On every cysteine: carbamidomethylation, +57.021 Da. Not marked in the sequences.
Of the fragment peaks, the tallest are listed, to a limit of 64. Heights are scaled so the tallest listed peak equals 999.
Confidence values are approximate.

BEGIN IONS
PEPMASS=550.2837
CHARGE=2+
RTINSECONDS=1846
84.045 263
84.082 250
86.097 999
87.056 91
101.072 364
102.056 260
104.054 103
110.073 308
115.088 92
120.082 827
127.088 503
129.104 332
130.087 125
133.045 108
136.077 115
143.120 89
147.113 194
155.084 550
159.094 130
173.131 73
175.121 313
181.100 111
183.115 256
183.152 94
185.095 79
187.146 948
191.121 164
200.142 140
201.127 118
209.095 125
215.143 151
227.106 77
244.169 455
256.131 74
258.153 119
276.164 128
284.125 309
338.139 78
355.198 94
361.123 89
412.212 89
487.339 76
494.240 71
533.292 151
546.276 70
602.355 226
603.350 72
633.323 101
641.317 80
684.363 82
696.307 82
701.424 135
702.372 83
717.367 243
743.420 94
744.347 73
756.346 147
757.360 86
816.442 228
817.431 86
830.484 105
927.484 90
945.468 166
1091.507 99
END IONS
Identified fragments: 147.11: y1; 244.17: y2; 717.37: y6; 816.44: y7; 945.47: y8; 155.08: b2; 284.13: b3; 129.10: y1-H2O; 130.09: y1-NH3; 927.48: y8-H2O; 127.09: a2; 256.13: a3; 361.12: DMN internal; 84.05: imm(E-H2O); 84.08: imm(K-NH3); 86.10: imm(L/I); 87.06: imm(N); 102.06: imm(E); 104.05: imm(M)
Possible sequences: {"GPEVDMNLPK": "99%"}
Mods: none; Molecular formula: C47H78N12O16S; Calculated mass: 1098.5379 Da; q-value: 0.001; From protein: Neuroblast differentiation-associated protein AHNAK (AHNAK, Q09666); Position in protein: 1527-1536; Species: Homo sapiens; Precursor neutral mass: 1098.553 Da; Specificity: one end was not made by the enzyme

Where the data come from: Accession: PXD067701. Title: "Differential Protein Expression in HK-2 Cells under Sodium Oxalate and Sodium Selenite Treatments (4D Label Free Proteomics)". The sample was sourced from Homo sapiens. Conditions of this sample: strain: HK-2; material: cells; treatment: sodium oxalate. Enzyme: trypsin. Instrument: Q Exactive (fragmentation by HCD).